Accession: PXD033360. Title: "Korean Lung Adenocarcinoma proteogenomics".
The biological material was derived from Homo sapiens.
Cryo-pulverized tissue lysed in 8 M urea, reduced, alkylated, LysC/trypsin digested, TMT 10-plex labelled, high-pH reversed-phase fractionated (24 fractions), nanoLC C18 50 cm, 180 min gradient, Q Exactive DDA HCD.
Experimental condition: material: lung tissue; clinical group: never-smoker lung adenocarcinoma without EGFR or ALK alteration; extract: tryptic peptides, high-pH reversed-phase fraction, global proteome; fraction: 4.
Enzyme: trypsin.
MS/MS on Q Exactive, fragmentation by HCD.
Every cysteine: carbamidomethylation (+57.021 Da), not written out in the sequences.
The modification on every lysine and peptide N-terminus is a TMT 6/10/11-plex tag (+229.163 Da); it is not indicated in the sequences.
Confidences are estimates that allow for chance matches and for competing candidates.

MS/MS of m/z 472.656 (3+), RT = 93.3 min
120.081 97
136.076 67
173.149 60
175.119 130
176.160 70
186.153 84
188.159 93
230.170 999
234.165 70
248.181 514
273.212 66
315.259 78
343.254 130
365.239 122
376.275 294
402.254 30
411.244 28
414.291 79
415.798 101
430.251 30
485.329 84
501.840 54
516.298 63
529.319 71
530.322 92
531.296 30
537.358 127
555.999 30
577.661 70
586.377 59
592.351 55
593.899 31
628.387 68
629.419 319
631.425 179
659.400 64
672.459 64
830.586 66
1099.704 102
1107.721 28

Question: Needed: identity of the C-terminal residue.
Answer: K = lysine.

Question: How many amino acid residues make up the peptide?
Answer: The peptide has 7 residues.

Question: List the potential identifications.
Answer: LAATPKK 90%

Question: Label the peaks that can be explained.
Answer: cleaved tag 230.170, a1 315.259, b1 343.254, y1 376.275, b2 414.291, y3^2 415.798, b3 485.329, y5^2 501.840, y6^2 537.358, b4 586.377, y3 830.586

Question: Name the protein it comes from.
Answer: Histone H1.0 (H1-0, P07305), residues 150 to 156.

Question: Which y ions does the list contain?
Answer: y1, y3, y5 and y6.

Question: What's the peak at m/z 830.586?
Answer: Assignment for m/z 830.586: y3, i.e. the last 3 residues (PKK), charge 1+.

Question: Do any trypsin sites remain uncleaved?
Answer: Cleavage did not occur after K6; the total is 1.